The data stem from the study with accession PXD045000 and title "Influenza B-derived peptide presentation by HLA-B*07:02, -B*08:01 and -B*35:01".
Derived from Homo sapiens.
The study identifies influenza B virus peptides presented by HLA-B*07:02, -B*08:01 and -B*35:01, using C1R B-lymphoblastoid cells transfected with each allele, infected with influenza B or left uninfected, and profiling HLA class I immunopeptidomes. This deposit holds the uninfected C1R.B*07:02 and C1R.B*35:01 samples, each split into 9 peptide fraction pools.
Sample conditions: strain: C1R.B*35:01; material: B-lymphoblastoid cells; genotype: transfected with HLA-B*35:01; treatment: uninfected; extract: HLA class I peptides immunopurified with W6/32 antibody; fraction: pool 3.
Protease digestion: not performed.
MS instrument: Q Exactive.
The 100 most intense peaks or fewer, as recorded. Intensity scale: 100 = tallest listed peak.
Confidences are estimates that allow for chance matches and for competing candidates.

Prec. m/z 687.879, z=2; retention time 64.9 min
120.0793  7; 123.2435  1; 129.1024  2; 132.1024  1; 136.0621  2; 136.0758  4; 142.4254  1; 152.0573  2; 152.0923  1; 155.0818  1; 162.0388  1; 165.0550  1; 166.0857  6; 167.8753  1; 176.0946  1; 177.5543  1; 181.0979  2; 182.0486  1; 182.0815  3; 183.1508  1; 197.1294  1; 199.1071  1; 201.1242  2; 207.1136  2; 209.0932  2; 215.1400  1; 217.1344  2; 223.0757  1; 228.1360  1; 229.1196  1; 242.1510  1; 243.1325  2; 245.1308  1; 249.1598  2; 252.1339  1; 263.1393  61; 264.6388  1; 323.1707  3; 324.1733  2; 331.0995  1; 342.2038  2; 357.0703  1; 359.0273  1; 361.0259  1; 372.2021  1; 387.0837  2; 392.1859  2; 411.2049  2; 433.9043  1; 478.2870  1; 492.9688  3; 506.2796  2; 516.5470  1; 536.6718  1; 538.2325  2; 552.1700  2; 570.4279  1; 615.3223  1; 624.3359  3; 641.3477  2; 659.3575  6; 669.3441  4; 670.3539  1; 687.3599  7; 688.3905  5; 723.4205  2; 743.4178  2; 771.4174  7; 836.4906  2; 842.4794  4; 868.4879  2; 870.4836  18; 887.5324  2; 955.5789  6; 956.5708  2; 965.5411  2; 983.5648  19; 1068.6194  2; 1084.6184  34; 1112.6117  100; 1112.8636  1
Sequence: FPVRDGVVLEPF
Conf.: confident
Mods: none; Chemical formula: C66H99N15O17; Calculated mass: 1373.7343 Da; Matched intensity: 71%; Stretches of unproven order: F1-P2, V3-D5, G6-V7
Marked peaks: 120.0793 (imm(F)); 166.0857 (y1); 197.1294 (int. PV); 215.1400 (int. LE-CO); 217.1344 (a2); 243.1325 (int. LE); 245.1308 (b2); 263.1393 (y2); 342.2038 (int. VLE); 392.1859 (y3); 615.3223 (b5); 743.4178 (a7); 771.4174 (b7); 870.4836 (b8); 955.5789 (a9); 965.5411 (b9-H2O); 983.5648 (b9); 1084.6184 (a10); 1112.6117 (b10)